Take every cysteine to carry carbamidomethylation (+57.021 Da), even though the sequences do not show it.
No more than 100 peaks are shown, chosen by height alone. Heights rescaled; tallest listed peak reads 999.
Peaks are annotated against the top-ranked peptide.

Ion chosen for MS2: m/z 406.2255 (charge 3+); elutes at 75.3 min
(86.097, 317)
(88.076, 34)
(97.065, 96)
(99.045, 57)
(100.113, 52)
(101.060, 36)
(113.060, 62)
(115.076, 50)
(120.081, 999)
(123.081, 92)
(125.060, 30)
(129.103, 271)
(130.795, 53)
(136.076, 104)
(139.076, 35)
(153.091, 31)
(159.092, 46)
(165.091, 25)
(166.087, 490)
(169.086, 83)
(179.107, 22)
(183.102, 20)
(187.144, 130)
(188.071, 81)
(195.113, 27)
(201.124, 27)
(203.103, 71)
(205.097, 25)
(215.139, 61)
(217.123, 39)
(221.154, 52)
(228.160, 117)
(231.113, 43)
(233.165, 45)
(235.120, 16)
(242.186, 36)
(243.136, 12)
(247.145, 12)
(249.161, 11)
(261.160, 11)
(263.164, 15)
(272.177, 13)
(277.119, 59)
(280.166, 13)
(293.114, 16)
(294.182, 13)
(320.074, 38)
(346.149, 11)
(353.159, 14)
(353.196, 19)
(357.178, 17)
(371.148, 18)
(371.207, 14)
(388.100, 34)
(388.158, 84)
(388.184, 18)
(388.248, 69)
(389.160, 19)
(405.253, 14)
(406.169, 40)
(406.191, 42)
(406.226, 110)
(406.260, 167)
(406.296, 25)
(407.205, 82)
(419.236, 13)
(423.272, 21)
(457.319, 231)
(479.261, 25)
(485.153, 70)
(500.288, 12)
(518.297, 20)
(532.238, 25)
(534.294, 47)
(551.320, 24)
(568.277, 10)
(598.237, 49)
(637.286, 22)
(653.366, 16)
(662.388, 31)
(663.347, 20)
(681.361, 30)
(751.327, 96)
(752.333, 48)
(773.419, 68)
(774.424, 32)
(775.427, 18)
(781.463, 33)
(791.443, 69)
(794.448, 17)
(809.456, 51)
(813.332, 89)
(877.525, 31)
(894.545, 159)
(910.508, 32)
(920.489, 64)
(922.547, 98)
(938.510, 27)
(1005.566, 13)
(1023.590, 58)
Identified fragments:
m/z 120.081: immonium F
m/z 166.087: y1
m/z 86.097: immonium L/I
m/z 894.545: a7
m/z 406.226: prec+++
m/z 136.076: immonium Y
m/z 922.547: b7
m/z 791.443: b6-H2O
m/z 277.119: y2-H2O
m/z 809.456: b6
m/z 534.294: b4
m/z 242.186: b2
m/z 781.463: a6
m/z 662.388: b5
m/z 518.297: int(EKFL)
m/z 568.277: int(YEKF)
Shortlist: {"KLYEKFLEF": 0.99}
Modified residues: none | Formula: C61H89N11O15 | Theoretical neutral mass: 1215.6540 Da | Mass error: +0.6 ppm | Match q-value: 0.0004 | Protein match: Crooked neck-like protein 1 (CRNKL1, Q9BZJ0) | Protein's organism: Homo sapiens | Stretches of unproven order: K1-L2, Y3-E4

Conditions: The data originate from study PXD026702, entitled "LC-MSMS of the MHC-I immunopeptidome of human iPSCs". This sample is of Homo sapiens origin. No protease was added before measurement. Acquisition instrument: Q Exactive HF.